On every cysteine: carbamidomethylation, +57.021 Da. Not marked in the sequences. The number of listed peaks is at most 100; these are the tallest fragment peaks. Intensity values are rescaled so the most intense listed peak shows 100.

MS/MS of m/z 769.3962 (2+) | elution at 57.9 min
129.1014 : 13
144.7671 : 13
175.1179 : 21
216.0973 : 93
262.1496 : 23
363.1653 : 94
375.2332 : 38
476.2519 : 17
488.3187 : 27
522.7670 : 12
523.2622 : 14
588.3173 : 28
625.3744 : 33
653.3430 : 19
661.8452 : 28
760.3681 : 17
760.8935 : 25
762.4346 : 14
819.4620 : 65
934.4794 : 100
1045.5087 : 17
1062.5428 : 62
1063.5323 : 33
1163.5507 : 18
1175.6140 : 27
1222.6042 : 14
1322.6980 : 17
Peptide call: SQFLQN[+0.9840]GHHILSR
Certainty: firm, 99%
Other contenders: nothing close
Elemental formula: C67H104N22O20 | Monoisotopic mass: 1536.7797 Da | Matched intensity: 90% | Observed mass: 1536.778 Da | Order not shown by the fragments: S1-Q2
Fragment ions: 175.1179 (y1), 216.0973 (b2), 262.1496 (y2), 363.1653 (b3), 375.2332 (y3), 476.2519 (b4), 488.3187 (y4), 522.7670 (y9-H2O++), 523.2622 (y9-NH3++), 588.3173 (y10++), 625.3744 (y5), 653.3430 (y11-NH3++), 661.8452 (y11++), 760.8935 (parent-NH3++), 762.4346 (y6), 819.4620 (y7), 934.4794 (y8), 1045.5087 (y9-NH3), 1062.5428 (y9), 1163.5507 (b10), 1175.6140 (y10), 1322.6980 (y11)

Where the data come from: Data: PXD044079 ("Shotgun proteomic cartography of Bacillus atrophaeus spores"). The sample analysed here came from Bacillus atrophaeus ATCC 9372. Enzymatic digestion was performed using trypsin. Which instrument? Q Exactive HF.